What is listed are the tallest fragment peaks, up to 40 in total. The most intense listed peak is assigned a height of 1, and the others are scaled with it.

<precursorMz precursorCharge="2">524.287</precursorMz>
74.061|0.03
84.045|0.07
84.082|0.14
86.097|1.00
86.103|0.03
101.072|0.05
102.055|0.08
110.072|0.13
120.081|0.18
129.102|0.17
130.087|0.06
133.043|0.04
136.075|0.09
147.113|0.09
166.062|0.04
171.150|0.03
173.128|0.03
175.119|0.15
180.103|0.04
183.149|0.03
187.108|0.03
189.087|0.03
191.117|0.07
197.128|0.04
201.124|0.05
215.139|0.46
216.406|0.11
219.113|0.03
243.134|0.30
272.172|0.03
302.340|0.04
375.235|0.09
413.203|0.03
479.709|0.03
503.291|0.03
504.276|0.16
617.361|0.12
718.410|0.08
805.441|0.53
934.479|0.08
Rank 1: LESTIESLR (near certain)
Modified residues: none; Share of listed intensity explained: 68%; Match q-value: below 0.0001; Neutral mass: 1046.559 Da
Matched peaks:
ion	m/z
imm T	74.061
imm E-18	84.045
imm L/I	86.097
imm E	102.055
int. SL-28	173.128
y1	175.119
int. ST	189.087
int. SL	201.124
a2	215.139
b2	243.134
y3	375.235
b4-18	413.203
y4	504.276
y5	617.361
y6	718.410
y7	805.441
y8	934.479

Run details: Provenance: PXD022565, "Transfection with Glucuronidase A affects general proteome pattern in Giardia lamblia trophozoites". Origin (species): Giardia duodenalis assemblage B. Recorded for this sample: strain: WBC6; material: trophozoites; genotype: wild type (untransfected); medium: modified TYI-S-33. enzyme=trypsin. Fragment spectra were generated by HCD and measured on Q Exactive HF.